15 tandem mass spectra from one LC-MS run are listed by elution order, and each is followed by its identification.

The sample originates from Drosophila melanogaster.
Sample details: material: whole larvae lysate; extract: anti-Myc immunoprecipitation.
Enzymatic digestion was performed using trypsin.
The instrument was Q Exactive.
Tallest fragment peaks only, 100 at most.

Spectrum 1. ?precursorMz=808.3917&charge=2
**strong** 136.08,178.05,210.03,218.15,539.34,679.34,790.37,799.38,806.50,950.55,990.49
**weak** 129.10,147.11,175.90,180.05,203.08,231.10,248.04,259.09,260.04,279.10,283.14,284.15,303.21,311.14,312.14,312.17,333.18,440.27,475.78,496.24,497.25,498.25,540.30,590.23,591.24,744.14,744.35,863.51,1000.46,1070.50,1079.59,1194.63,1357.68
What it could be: {"EEYDESGPGIVHRK": 0.99}
Modifications: none
Formula: C69H106N20O25
Matched intensity: 45%
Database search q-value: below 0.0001
Measured neutral mass: 1614.769 Da
Fragment annotation:
147.11,y1
303.21,y2
440.27,y3
539.34,y4
806.50,y7
863.51,y8
950.55,y9
475.78,y9++
1079.59,y10
540.30,y10++
1194.63,y11
1357.68,y12
679.34,y12++
259.09,b2
129.10,y1-H2O
231.10,a2
799.38,prec-H2O++
279.10,internal YD
136.08,Y immonium

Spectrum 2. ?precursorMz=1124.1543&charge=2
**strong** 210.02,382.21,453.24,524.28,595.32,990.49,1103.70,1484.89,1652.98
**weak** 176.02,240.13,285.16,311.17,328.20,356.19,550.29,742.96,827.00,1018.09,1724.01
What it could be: {"AAAPAAAAPAPAAAAPAVAKPAPKPK": 0.90}
Modifications: none
Formula: C103H171N29O27
Matched intensity: 76%
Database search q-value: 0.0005
Protein match: Large ribosomal subunit protein eL22 (RpL22, P50887)
Species: Drosophila melanogaster
Measured neutral mass: 2246.294 Da
Fragment annotation:
1103.70,y11
1484.89,y16
742.96,y16++
1652.98,y18
827.00,y18++
1724.01,y19
311.17,b4
382.21,b5
453.24,b6
524.28,b7
595.32,b8
240.13,internal AAP
285.16,internal AAAA

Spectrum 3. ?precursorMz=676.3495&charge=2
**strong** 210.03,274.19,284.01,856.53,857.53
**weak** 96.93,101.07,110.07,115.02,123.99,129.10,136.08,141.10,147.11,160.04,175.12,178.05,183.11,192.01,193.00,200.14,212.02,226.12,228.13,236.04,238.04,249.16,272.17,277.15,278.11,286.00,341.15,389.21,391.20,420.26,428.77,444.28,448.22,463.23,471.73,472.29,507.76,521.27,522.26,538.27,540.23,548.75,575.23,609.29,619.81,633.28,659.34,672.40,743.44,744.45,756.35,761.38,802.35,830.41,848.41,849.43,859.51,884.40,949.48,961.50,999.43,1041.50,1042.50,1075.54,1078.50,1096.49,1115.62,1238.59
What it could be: {"LYNLSKEDDVR": 0.99}
Modifications: none
Formula: C58H94N16O21
Matched intensity: 25%
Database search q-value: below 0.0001
Measured neutral mass: 1350.684 Da
Fragment annotation:
175.12,y1
274.19,y2
389.21,y3
633.28,y5
761.38,y6
848.41,y7
961.50,y8
1075.54,y9
538.27,y9++
1238.59,y10
619.81,y10++
277.15,b2
391.20,b3
1078.50,b9
830.41,y7-H2O
249.16,a2
136.08,Y immonium

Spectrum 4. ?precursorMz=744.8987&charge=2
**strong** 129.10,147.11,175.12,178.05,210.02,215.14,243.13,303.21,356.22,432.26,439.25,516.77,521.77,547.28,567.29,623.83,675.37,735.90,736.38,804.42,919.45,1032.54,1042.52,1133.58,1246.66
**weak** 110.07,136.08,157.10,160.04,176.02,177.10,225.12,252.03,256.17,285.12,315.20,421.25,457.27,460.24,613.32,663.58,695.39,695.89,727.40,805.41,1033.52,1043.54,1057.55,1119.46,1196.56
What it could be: {"ELLTLDEKDEKR": 0.99}
Modifications: none
Formula: C63H109N17O24
Matched intensity: 68%
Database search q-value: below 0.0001
Protein match: Small ribosomal subunit protein uS4 (RpS9, P55935)
Species: Drosophila melanogaster
Measured neutral mass: 1487.783 Da
Fragment annotation:
175.12,y1
303.21,y2
432.26,y3
547.28,y4
675.37,y5
804.42,y6
919.45,y7
1032.54,y8
516.77,y8++
1133.58,y9
567.29,y9++
1246.66,y10
623.83,y10++
243.13,b2
356.22,b3
457.27,b4
1057.55,b9
225.12,b2-H2O
439.25,b4-H2O
215.14,a2
735.90,prec-H2O++
736.38,prec-NH3++

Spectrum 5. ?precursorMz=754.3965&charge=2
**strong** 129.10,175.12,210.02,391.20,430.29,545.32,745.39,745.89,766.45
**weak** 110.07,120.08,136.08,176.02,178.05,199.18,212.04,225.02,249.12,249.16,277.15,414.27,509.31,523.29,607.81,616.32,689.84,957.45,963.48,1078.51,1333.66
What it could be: {"LYNLSKEDDVRR": 0.90}
Modifications: none
Formula: C64H106N20O22
Matched intensity: 49%
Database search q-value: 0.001
Measured neutral mass: 1506.778 Da
Fragment annotation:
175.12,y1
430.29,y3
545.32,y4
616.32,y10++
277.15,b2
391.20,b3
963.48,b8
1078.51,b9
1333.66,b11
607.81,y10-NH3++
249.16,a2
745.39,prec-H2O++
745.89,prec-NH3++
136.08,Y immonium

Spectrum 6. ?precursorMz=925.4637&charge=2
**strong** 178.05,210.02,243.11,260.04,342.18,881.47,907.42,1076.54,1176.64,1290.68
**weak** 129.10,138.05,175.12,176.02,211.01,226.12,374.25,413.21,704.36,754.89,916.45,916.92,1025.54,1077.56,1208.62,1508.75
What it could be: {"NQVAM[Oxidation]NPTQTIFDAKR": 0.90}
Modifications: oxidation on M5
Formula: C78H128N24O26S
Matched intensity: 28%
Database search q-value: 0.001
Protein match: Heat shock 70 kDa protein cognate 4 (Hsc70-4, P11147)
Species: Drosophila melanogaster
Measured neutral mass: 1848.913 Da
Fragment annotation:
175.12,y1
374.25,y3
1176.64,y10
1290.68,y11
1508.75,y13
243.11,b2
342.18,b3
413.21,b4

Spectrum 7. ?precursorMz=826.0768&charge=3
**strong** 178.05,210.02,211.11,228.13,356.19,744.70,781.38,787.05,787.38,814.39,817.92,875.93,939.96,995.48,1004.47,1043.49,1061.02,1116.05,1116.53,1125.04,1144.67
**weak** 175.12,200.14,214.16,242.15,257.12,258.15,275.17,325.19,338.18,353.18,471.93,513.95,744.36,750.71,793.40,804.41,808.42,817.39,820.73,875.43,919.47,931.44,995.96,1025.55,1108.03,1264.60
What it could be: {"VQQIEEDLEKSEERSTTAQQK": 0.90}
Modifications: none
Formula: C101H170N30O42
Matched intensity: 61%
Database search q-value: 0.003
Protein match: Tropomyosin-2 (Tm2, P09491)
Species: Drosophila melanogaster
Measured neutral mass: 2475.209 Da
Fragment annotation:
275.17,y2
1264.60,y11
817.92,y14++
875.43,y15++
939.96,y16++
1004.47,y17++
1061.02,y18++
1125.04,y19++
228.13,b2
356.19,b3
258.15,y2-NH3
931.44,y16-NH3++
995.48,y17-H2O++
995.96,y17-NH3++
1116.05,y19-H2O++
1116.53,y19-NH3++
211.11,b2-NH3
338.18,b3-H2O
200.14,a2
214.16,internal QI-CO
242.15,internal QI
257.12,internal QQ

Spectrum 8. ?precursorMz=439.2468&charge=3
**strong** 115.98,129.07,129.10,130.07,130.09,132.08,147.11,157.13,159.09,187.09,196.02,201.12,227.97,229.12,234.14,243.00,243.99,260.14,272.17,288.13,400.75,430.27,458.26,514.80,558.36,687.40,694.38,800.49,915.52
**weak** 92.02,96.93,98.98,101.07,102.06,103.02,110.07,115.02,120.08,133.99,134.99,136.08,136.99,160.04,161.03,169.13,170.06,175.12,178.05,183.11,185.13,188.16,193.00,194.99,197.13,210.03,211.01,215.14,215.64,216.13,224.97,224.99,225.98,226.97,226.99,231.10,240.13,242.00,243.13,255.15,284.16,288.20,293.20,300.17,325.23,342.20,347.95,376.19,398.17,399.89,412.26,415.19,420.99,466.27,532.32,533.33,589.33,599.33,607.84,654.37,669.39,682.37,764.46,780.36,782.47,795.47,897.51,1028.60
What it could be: {"TWLDLEKPVSK": 0.99}
Modifications: none
Formula: C61H98N14O18
Matched intensity: 56%
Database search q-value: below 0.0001
Measured neutral mass: 1314.719 Da
Fragment annotation:
147.11,y1
234.14,y2
430.27,y4
215.64,y4++
558.36,y5
687.40,y6
800.49,y7
400.75,y7++
915.52,y8
458.26,y8++
1028.60,y9
514.80,y9++
607.84,y10++
288.13,b2
129.10,y1-H2O
130.09,y1-NH3
216.13,y2-H2O
412.26,y4-H2O
669.39,y6-H2O
897.51,y8-H2O
599.33,y10-NH3++
260.14,a2
169.13,internal PV-CO
197.13,internal PV
201.12,internal LD-CO
215.14,internal LE-CO
229.12,internal LD
243.13,internal LE
272.17,internal WL-CO
284.16,internal PVS
300.17,internal WL
342.20,internal LDL
102.06,E immonium
159.09,W immonium

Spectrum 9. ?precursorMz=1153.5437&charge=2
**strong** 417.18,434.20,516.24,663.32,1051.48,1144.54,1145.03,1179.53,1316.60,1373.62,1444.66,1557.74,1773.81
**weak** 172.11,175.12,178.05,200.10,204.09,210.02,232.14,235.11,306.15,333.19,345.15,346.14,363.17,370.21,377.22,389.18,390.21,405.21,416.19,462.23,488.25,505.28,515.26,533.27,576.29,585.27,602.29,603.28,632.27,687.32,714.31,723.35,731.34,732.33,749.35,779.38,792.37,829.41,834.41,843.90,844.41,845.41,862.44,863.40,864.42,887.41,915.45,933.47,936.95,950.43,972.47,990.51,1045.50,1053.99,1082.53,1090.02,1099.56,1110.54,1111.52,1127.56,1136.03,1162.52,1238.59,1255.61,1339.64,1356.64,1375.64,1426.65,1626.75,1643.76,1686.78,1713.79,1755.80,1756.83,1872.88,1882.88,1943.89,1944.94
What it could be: {"QAYAVSELAGHQTSAESWGTGR": 0.99}
Modifications: none
Formula: C98H148N30O35
Matched intensity: 89%
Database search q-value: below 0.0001
Measured neutral mass: 2305.073 Da
Fragment annotation:
175.12,y1
232.14,y2
333.19,y3
390.21,y4
576.29,y5
663.32,y6
792.37,y7
863.40,y8
950.43,y9
1051.48,y10
1179.53,y11
1316.60,y12
1373.62,y13
687.32,y13++
1444.66,y14
1557.74,y15
779.38,y15++
1686.78,y16
843.90,y16++
1773.81,y17
887.41,y17++
1872.88,y18
936.95,y18++
972.47,y19++
1053.99,y20++
200.10,b2
363.17,b3
434.20,b4
533.27,b5
749.35,b7
862.44,b8
933.47,b9
1127.56,b11
1255.61,b12
1356.64,b13
1643.76,b16
1162.52,y11-NH3
714.31,y14-NH3++
1755.80,y17-H2O
345.15,b3-H2O
346.14,b3-NH3
416.19,b4-H2O
417.18,b4-NH3
515.26,b5-H2O
516.24,b5-NH3
602.29,b6-H2O
603.28,b6-NH3
731.34,b7-H2O
732.33,b7-NH3
844.41,b8-H2O
845.41,b8-NH3
915.45,b9-H2O
1238.59,b12-NH3
1339.64,b13-NH3
1426.65,b14-NH3
1626.75,b16-NH3
1713.79,b17-NH3
172.11,a2
505.28,a5
1099.56,a11
1144.54,prec-H2O++
1145.03,prec-NH3++
235.11,internal AY
306.15,internal AYA
405.21,internal AYAV

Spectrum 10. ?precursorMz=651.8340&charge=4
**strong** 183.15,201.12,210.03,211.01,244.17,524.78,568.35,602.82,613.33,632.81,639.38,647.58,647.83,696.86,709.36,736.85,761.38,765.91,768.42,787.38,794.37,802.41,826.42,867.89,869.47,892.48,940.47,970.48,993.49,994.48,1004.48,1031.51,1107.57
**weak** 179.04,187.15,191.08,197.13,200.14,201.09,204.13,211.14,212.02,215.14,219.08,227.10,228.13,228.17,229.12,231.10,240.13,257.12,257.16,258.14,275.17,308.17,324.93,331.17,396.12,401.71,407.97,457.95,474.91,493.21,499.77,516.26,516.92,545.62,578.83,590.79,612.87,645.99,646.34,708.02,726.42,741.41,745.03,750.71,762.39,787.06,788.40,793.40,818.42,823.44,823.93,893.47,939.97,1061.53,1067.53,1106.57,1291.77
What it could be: {"KVQQIEEDLEKSEERSTTAQQK": 0.90}
Modifications: none
Formula: C107H182N32O43
Matched intensity: 21%
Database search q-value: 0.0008
Protein match: Tropomyosin-2 (Tm2, P09491)
Species: Drosophila melanogaster
Measured neutral mass: 2603.307 Da
Fragment annotation:
275.17,y2
524.78,y9++
632.81,y11++
696.86,y12++
761.38,y13++
545.62,y14+++
939.97,y16++
1004.48,y17++
228.17,b2
726.42,b6
970.48,b8
257.16,y2-H2O
258.14,y2-NH3
229.12,y4-NH3++
1031.51,y9-NH3
516.26,y9-NH3++
211.14,b2-NH3
647.58,prec-NH3++++
647.83,prec-NH3++++ iso1

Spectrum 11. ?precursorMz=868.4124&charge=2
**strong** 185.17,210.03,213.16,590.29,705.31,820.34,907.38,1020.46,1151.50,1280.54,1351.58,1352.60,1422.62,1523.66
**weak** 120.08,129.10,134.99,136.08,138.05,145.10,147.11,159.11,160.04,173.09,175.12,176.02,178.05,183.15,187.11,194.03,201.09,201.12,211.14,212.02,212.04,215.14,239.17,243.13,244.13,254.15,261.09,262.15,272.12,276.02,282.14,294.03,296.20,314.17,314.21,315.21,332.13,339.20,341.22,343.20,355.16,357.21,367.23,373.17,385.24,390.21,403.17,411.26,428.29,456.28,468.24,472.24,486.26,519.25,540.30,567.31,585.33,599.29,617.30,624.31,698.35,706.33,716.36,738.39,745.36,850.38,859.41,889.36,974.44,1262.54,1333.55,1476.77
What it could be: {"LVTAAEMLSDDAEQSR": 0.99}
Modifications: none
Formula: C70H118N20O29S
Matched intensity: 76%
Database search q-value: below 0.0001
Measured neutral mass: 1734.810 Da
Fragment annotation:
175.12,y1
262.15,y2
390.21,y3
519.25,y4
590.29,y5
705.31,y6
820.34,y7
907.38,y8
1020.46,y9
1151.50,y10
1280.54,y11
1351.58,y12
1422.62,y13
1523.66,y14
213.16,b2
314.21,b3
385.24,b4
456.28,b5
585.33,b6
716.36,b7
889.36,y8-H2O
1262.54,y11-H2O
296.20,b3-H2O
367.23,b4-H2O
567.31,b6-H2O
698.35,b7-H2O
185.17,a2
428.29,a5
859.41,prec-H2O++
145.10,internal TA-CO
173.09,internal TA
201.09,internal AE
201.12,internal VT
244.13,internal TAA
261.09,internal EM
272.12,internal AAE
332.13,internal AEM
343.20,internal VTAA
373.17,internal TAAE

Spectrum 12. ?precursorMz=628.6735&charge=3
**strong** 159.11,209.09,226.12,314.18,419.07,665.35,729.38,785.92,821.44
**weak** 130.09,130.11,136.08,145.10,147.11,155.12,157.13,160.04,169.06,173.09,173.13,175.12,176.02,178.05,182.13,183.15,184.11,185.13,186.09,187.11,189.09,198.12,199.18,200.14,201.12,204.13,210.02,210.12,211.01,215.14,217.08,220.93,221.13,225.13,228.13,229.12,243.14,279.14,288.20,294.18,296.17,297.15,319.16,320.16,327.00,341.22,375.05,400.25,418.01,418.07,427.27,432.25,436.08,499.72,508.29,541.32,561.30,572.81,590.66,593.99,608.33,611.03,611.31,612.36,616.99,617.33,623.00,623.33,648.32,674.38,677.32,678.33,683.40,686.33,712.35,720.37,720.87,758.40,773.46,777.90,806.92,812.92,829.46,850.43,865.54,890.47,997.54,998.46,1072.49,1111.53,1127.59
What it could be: {"NKALQNAESEVAALNRR": 0.99}
Modifications: none
Formula: C77H134N28O27
Matched intensity: 58%
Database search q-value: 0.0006
Measured neutral mass: 1882.999 Da
Fragment annotation:
175.12,y1
400.25,y7++
508.29,y9++
572.81,y10++
608.33,y11++
665.35,y12++
729.38,y13++
785.92,y14++
821.44,y15++
590.66,y16+++
243.14,b2
314.18,b3
427.27,b4
541.32,y4-NH3
612.36,y5-NH3
683.40,y6-NH3
1127.59,y10-NH3
720.87,y13-NH3++
812.92,y15-NH3++
225.13,b2-H2O
226.12,b2-NH3
296.17,b3-H2O
297.15,b3-NH3
623.00,prec-NH3+++
157.13,internal AL-CO
185.13,internal AL
186.09,internal NA
189.09,internal ES-CO
200.14,internal KA
201.12,internal EV-CO
217.08,internal ES
228.13,internal LN
229.12,internal EV
623.33,prec-NH3+++ iso1

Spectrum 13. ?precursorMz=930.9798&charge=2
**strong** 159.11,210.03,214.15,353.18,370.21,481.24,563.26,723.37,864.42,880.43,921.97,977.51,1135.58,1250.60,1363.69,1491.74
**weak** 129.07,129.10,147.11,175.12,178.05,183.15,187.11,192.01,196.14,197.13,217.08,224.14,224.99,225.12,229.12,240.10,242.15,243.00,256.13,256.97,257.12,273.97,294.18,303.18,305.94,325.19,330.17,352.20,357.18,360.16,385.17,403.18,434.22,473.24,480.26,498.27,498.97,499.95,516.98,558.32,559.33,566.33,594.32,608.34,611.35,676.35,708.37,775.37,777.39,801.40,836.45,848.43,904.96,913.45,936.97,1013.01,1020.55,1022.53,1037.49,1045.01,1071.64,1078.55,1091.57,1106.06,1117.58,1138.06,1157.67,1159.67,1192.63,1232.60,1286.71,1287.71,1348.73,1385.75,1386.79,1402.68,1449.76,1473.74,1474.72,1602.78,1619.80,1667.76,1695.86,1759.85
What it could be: {"QLQQIDGTLSTIEMQR": 0.99}
Modifications: none
Formula: C77H133N23O28S
Matched intensity: 59%
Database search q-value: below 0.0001
Protein match: Charged multivesicular body protein 4 (shrb, Q8T0Q4)
Species: Drosophila melanogaster
Measured neutral mass: 1859.945 Da
Fragment annotation:
175.12,y1
303.18,y2
434.22,y3
563.26,y4
676.35,y5
777.39,y6
864.42,y7
977.51,y8
1078.55,y9
1135.58,y10
1250.60,y11
1363.69,y12
1491.74,y13
1619.80,y14
242.15,b2
370.21,b3
498.27,b4
611.35,b5
1117.58,y10-H2O
1232.60,y11-H2O
1473.74,y13-H2O
1474.72,y13-NH3
1602.78,y14-NH3
801.40,y14-H2O++
224.14,b2-H2O
225.12,b2-NH3
352.20,b3-H2O
353.18,b3-NH3
480.26,b4-H2O
481.24,b4-NH3
594.32,b5-NH3
708.37,b6-H2O
214.15,a2
921.97,prec-H2O++
229.12,internal ID
257.12,internal QQ
357.18,internal QID

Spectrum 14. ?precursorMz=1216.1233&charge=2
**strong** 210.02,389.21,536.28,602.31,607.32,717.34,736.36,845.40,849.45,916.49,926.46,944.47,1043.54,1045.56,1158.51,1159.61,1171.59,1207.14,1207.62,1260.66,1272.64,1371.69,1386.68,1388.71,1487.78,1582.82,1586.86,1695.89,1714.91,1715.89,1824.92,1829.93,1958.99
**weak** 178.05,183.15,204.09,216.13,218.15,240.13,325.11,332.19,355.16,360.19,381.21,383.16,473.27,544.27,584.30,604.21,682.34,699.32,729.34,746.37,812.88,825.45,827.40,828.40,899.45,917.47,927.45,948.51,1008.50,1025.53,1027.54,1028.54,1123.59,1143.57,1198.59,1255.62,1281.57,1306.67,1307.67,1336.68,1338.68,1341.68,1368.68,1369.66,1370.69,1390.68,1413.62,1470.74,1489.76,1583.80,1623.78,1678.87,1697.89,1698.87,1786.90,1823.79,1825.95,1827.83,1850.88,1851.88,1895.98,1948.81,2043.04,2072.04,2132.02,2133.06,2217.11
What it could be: {"SKGSLEDQVVQTNPVLEAFGNAK": 0.99}
Modifications: none
Formula: C105H171N29O37
Matched intensity: 69%
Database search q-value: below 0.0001
Measured neutral mass: 2430.232 Da
Fragment annotation:
218.15,y2
332.19,y3
389.21,y4
536.28,y5
607.32,y6
736.36,y7
849.45,y8
948.51,y9
1045.56,y10
1159.61,y11
1260.66,y12
1388.71,y13
1487.78,y14
1586.86,y15
1714.91,y16
1829.93,y17
1958.99,y18
216.13,b2
360.19,b4
473.27,b5
602.31,b6
717.34,b7
845.40,b8
944.47,b9
1043.54,b10
1171.59,b11
1272.64,b12
1386.68,b13
1695.89,b16
1824.92,b17
1895.98,b18
2043.04,b19
1028.54,y10-NH3
1371.69,y13-NH3
1697.89,y16-NH3
584.30,b6-H2O
699.32,b7-H2O
926.46,b9-H2O
927.45,b9-NH3
1025.53,b10-H2O
1255.62,b12-NH3
1368.68,b13-H2O
1369.66,b13-NH3
1678.87,b16-NH3

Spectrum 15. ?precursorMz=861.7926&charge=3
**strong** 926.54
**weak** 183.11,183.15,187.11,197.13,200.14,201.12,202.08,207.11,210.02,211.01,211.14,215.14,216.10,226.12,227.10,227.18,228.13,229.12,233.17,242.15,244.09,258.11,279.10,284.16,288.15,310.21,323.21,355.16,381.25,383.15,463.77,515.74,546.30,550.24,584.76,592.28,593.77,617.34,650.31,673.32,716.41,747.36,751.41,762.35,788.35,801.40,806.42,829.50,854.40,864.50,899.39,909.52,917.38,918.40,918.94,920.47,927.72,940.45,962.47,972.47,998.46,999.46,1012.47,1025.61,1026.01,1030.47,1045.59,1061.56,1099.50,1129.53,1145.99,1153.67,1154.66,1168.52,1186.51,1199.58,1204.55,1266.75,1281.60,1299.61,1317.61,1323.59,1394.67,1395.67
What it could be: {"TSIQDQDELSSLLQVPLVAGTVNR": 0.98}
Modifications: none
Formula: C110H187N31O40
Matched intensity: 73%
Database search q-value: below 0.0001
Protein match: Eukaryotic translation initiation factor 6 (eIF6, P56538)
Species: Drosophila melanogaster
Measured neutral mass: 2582.356 Da
Fragment annotation:
546.30,y5
617.34,y6
716.41,y7
829.50,y8
926.54,y9
463.77,y9++
1025.61,y10
1153.67,y11
1266.75,y12
673.32,b6
788.35,b7
917.38,b8
1030.47,b9
1204.55,b11
1317.61,b12
909.52,y9-NH3
284.16,b3-H2O
899.39,b8-H2O
1012.47,b9-H2O
1099.50,b10-H2O
1186.51,b11-H2O
1299.61,b12-H2O
183.11,internal SI-H2O
183.15,internal PL-CO
197.13,internal VP
200.14,internal QV-CO
201.12,internal SI
211.14,internal PL
216.10,internal QD-CO
227.18,internal LL
228.13,internal QV
242.15,internal IQ
244.09,internal QD
288.15,internal LSS
310.21,internal VPL
381.25,internal PLVA